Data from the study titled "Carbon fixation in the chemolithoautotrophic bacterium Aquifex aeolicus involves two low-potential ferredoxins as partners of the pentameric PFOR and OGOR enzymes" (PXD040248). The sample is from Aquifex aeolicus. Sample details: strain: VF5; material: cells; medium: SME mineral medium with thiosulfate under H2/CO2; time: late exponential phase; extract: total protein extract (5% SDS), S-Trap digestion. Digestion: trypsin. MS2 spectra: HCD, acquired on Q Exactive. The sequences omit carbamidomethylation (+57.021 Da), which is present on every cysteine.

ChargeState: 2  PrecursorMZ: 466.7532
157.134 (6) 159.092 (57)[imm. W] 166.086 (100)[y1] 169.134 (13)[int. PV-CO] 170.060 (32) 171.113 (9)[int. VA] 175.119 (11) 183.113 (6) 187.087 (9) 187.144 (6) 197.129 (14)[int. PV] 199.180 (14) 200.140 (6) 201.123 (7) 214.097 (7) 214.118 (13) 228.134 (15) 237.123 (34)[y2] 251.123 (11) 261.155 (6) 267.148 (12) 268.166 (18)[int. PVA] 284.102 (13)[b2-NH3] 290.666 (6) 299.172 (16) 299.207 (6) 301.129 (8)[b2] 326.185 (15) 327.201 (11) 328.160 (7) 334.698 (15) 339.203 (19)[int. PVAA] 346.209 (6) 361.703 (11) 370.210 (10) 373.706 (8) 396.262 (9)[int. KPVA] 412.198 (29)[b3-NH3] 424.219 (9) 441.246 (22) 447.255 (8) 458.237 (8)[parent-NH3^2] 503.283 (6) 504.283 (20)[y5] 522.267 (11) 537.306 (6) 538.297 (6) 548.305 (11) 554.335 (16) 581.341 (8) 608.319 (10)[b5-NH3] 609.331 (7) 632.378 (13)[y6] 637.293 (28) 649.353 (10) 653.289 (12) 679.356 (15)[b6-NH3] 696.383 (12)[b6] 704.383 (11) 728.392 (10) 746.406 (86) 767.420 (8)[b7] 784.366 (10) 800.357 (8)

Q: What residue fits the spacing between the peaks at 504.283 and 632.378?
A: The difference is 128.095, which corresponds to lysine (K), residue mass 128.095.

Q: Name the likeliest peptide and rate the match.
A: WNKPVAAF (98%)

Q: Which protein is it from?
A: Succinyl-CoA ligase alpha subunit (sucD1, O67729), residues 267 to 274.